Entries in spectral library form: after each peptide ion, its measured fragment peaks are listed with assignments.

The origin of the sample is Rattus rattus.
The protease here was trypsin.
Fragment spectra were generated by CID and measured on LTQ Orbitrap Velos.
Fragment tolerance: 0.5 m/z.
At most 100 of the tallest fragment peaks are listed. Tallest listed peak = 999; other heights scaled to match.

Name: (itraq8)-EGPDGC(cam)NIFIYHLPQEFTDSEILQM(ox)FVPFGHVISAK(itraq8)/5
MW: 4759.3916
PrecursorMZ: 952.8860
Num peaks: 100
394.4 77
406.2 52 a1
434.3 133 b1 or y1-NH3
439.4 73
451.3 262 y1
510.3 62
522.3 196 y2
538.3 300
539.3 103
574.6 177
594.8 69
609.4 432 y3
610.5 68 y3 13C
621.6 57
630.3 822 y9++
631.1 721
632.1 100
635.4 56
637.3 60
638.1 51
648.4 49
651.4 278
652.4 102
669.8 60
680.2 284 y10++
722.5 387 y4
723.5 136 y4 13C
726.1 51
753.7 456 y11++
754.5 110
773.6 49
795.0 74
808.7 52
809.5 79
821.7 122 y5
827.3 439 y12++
828.2 162
850.1 60
854.8 152
870.1 49
882.4 357
883.2 369
884.1 59
890.9 325 y13++
891.7 434
911.2 201 b13++
912.4 88
913.5 62
915.9 100
916.6 66
956.6 66
957.6 53
994.1 65
1004.4 201
1005.4 55
1023.7 213 b15++
1024.7 101
1034.5 83 b7
1039.3 50
1069.2 52
1074.9 59
1080.3 85
1080.9 83
1086.4 999
1087.4 226
1088.3 334 b16++
1089.0 135
1089.6 57
1126.0 63
1135.5 272
1147.6 131 b8
1148.6 71 b8 13C
1159.4 121
1161.9 239 b17++
1162.8 234
1168.4 519
1169.4 81
1170.2 54
1203.7 66
1212.5 93 b18++
1213.4 66
1220.8 52
1259.7 312 y9
1260.8 165 y9 13C
1269.5 56
1270.4 198
1271.4 49
1304.6 49
1347.4 51
1377.9 491 b21++
1378.9 275
1407.8 58 b10
1417.4 61
1434.5 357 b22++
1435.3 288
1490.6 151 b23++
1491.4 277
1492.3 69
1555.5 137
1556.5 96
Confidence: firm

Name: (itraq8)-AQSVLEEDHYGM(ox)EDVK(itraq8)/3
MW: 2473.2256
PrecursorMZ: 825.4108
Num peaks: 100
376.3 193 b1
451.4 521 y1
504.4 185 b2
522.3 107
549.4 154
550.4 686 y2
551.3 116 y2 13C
573.4 107 b3-H2O
591.4 106 b3
617.6 135
618.5 131
635.4 111
643.5 408
649.8 318 y8++
650.5 146
657.5 978 b9++
658.4 132
661.5 109
662.5 100
665.4 218 y3
666.5 108 y3 13C
672.4 143 b4-H2O
675.6 111
690.4 359 b4
691.6 98 b4 13C
705.4 97
707.6 197 y9++
725.1 225
730.0 183
731.2 99
738.9 405 b10++
739.6 264
749.5 89
758.1 108
759.1 90
767.6 405 b11++
772.2 134
776.2 205
783.5 110
794.6 227 y4
795.6 155
798.0 314
798.7 228
841.2 113 b12++
873.7 144
877.6 186
905.7 145 b13++
930.9 372
931.7 343
932.6 424 b6
933.6 237 b6 13C
934.6 697
935.5 175
941.6 129 y5
954.2 158
963.2 800 b14++
964.0 202
973.6 92
976.8 89
977.6 109
980.8 297
997.6 90
998.6 609 y6
999.6 270 y6 13C
1009.7 91
1012.6 309 b15++
1013.7 166
1041.4 113
1044.8 93
1053.8 617
1054.7 147
1061.7 374 b7
1062.8 247 b7 13C
1063.8 295
1076.7 259
1084.7 124
1085.7 979
1086.6 284
1095.4 88
1096.3 141
1097.4 408
1098.6 89
1126.9 120
1128.3 313
1129.0 138
1129.7 93
1134.8 89
1154.8 89
1156.7 94
1157.8 113
1158.7 97
1160.8 105
1161.7 395 y7
1162.6 210 y7 13C
1163.7 107
1164.8 122
1166.8 102
1176.6 999 b8
1177.6 449 b8 13C
1313.6 143 b9
Confidence: firm

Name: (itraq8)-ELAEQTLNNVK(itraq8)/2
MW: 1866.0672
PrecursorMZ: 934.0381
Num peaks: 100
433.3 85 y1-H2O
434.3 830 b1
435.3 78 b1 13C
450.4 62
451.3 756 y1
452.3 120 y1 13C
519.4 94 a2
546.4 62
547.3 559 b2
548.3 120 b2 13C
550.4 137 y2
618.4 521 b3
619.4 125 b3 13C
659.4 61
664.5 217 y3
719.5 75 a4
747.4 657 b4
748.5 184 b4 13C
761.6 88
764.6 81
778.5 391 y4
779.5 84 y4 13C
847.6 62 a5
857.6 74
874.7 126
875.5 518 b5
876.5 181 b5 13C
891.7 234 y5
892.6 65 y5 13C
902.7 55
957.7 57
958.6 247 b6-H2O
959.6 101 b6-H2O 13C
975.7 73 y6-NH3
976.6 199 b6
977.6 81 b6 13C
992.7 376 y6
993.6 122 y6 13C
994.5 57
1061.6 56 a7
1071.6 247 b7-H2O
1072.6 92
1089.6 238 b7
1090.6 125 b7 13C
1102.7 96
1103.7 200 y7-NH3
1104.7 79 y7-NH3 13C
1120.7 235 y7
1121.8 102 y7 13C
1203.6 214 b8
1204.6 163 b8 13C
1231.7 75 y8-H2O
1232.7 67
1249.7 428 y8
1250.7 156 y8 13C
1300.7 92 b9-NH3
1302.6 76 y9-H2O
1303.6 69
1317.6 303 b9
1318.7 189 b9 13C
1319.6 90
1320.7 369 y9
1321.7 181 y9 13C
1388.7 86
1398.8 108 b10-H2O
1399.6 122
1400.7 58
1415.8 104
1416.7 729 b10
1417.7 467 b10 13C
1418.8 103
1433.8 589 y10
1434.7 343 y10 13C
1435.8 119
1527.8 53
1544.8 146
1545.8 237
1546.8 116
1562.0 155
1562.8 999
1563.8 762
1564.8 150
1630.7 75
1631.8 81
1644.8 83
1645.9 82
1646.8 137
1647.8 155
1648.8 331
1649.8 244
1703.0 78
1703.9 80
1704.9 70
1706.8 58
1720.9 111
1721.9 83
1723.0 75
1723.8 84
1724.9 81
1725.8 68
Confidence: firm

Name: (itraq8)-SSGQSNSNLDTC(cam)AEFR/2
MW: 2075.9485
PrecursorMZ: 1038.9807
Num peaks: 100
322.2 173 y2
374.3 79
392.3 89 b1
451.3 33
461.4 53 b2-H2O
479.3 33 b2
503.2 44
522.3 63 y4
536.1 37
636.4 34 a4
664.4 163 b4
665.4 57
680.5 36
682.4 127 y5
683.4 51 y5 13C
733.4 45 b5-H2O
739.5 81
751.5 36 b5
765.3 50 y6-H2O
766.4 48
783.4 999 y6
784.5 314 y6 13C
785.5 86
847.4 36 b6-H2O
865.6 129 b6
866.6 72 b6 13C
898.5 162 y7
899.5 73 y7 13C
900.6 36
943.7 41
952.6 33 b7
975.5 299
977.6 36
985.1 41
986.1 37
993.8 88
1003.5 47
1007.2 64
1009.0 49
1009.9 64
1011.6 81 y8
1012.6 169
1066.6 170 b8
1067.6 54 b8 13C
1068.7 45
1108.6 46 y9-NH3
1125.6 83 y9
1126.7 80
1134.1 32
1151.7 43 a9
1179.7 141 b9
1180.6 43 b9 13C
1195.1 37
1212.7 154 y10
1213.5 57 y10 13C
1214.4 74
1276.6 58 b10-H2O
1277.6 179 b10-NH3
1278.8 61 b10-NH3 13C
1294.6 739 b10
1295.6 368 b10 13C
1296.7 66
1326.7 85 y11
1327.8 62 y11 13C
1328.7 34
1377.7 43 b11-H2O
1395.8 49
1413.6 170 y12
1414.6 105 y12 13C
1415.6 36
1524.7 41 y13-NH3
1555.7 42 b12
1598.8 170 y14
1599.8 96 y14 13C
1600.8 51
1608.7 36
1626.8 41 b13
1669.6 55
1685.7 222 y15
1686.7 147 y15 13C
1687.6 98
1719.9 37
1737.8 81 b14-H2O
1738.9 61
1754.9 117
1755.8 284 b14
1756.7 148 b14 13C
1757.7 108
1772.8 492
1773.8 512
1774.8 197
1856.8 43
1858.7 121
1859.8 39
1903.7 45
1920.6 39
1932.8 42
1934.2 54
1935.0 58
1936.4 46
Confidence: firm